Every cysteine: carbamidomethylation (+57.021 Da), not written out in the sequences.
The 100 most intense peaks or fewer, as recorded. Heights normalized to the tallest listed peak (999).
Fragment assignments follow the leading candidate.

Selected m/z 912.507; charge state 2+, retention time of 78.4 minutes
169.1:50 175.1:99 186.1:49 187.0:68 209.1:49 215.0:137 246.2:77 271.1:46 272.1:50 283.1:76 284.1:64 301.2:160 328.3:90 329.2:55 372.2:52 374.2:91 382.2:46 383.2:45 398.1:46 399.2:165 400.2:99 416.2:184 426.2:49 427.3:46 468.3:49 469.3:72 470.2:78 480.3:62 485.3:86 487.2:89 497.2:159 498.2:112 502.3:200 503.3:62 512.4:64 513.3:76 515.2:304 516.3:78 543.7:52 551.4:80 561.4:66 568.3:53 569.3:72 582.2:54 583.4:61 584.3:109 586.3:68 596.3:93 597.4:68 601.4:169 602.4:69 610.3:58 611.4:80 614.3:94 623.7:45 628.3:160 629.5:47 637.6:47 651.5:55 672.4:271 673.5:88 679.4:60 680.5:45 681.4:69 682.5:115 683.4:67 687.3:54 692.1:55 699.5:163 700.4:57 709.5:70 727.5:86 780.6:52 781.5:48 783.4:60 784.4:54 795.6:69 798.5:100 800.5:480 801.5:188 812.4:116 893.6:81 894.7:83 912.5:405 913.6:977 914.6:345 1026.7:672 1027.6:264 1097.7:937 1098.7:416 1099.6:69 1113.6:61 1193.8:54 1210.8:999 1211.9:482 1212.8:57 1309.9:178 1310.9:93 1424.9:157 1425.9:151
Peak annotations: 175.1 y1+ +R, 246.2 y2+ +A, 374.2 y3+ +Q, 502.3 y4+ +Q, 601.4 y5+ +V, 672.4 y6+ +A, 800.5 y7+ +Q, 1026.7 y9+ +IL, 1097.7 y10+ +A, 1210.8 y11+ +L, 1309.9 y12+ +V, 1424.9 y13+ +D, 215.0 b2+ +VD, 272.1 b3+ +G, 400.2 b4+ +Q, 515.2 b5+ +D, 614.3 b6+ +V, 727.5 b7+ +L, 798.5 b8+ +A, 485.3 y4-NH3+, 583.4 y5-H2O+, 584.3 y5-NH3+, 783.4 y7-NH3+, 1193.8 y11-NH3+, 382.2 b4-H2O+, 497.2 b5-H2O+, 596.3 b6-H2O+, 709.5 b7-H2O+, 372.2 a4+, 487.2 a5+, 586.3 a6+, 699.5 a7+, 503.3 y4+ 13C, 516.3 b5+ 13C, 602.4 y5+ 13C, 673.5 y6+ 13C, 801.5 y7+ 13C, 1027.6 y9+ 13C, 1098.7 y10+ 13C, 1211.9 y11+ 13C, 1310.9 y12+ 13C, 1425.9 y13+ 13C
Possible peptides: {"VDGQDVLAILQAVQQAR": "99%"}
Mods: none
Monoisotopic mass: 1822.9901 Da
Matched intensity: 59%
Backbone bonds with an ion: 14 of 16
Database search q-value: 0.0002
Protein match: 2-oxoisovalerate dehydrogenase subunit alpha (Tb10.70.7550, Q38CH4)
Position in protein: 275-291
Protein's organism: Trypanosoma brucei
Measured neutral mass: 1822.999 Da
Order taken from the database: V1-D2

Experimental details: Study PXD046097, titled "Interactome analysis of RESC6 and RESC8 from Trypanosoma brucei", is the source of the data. Source species: Trypanosoma brucei. Sample details: strain: procyclic form 29-13; material: mitochondrial extract; extract: streptavidin pulldown of biotinylated proteins; genotype: RESC6-TurboID, RESC14 RNAi. Proteins were subjected to digestion with trypsin. Fragmentation was carried out by HCD, with Orbitrap Fusion Lumos as the instrument. MS2 resolution: low (0.5 m/z tolerance).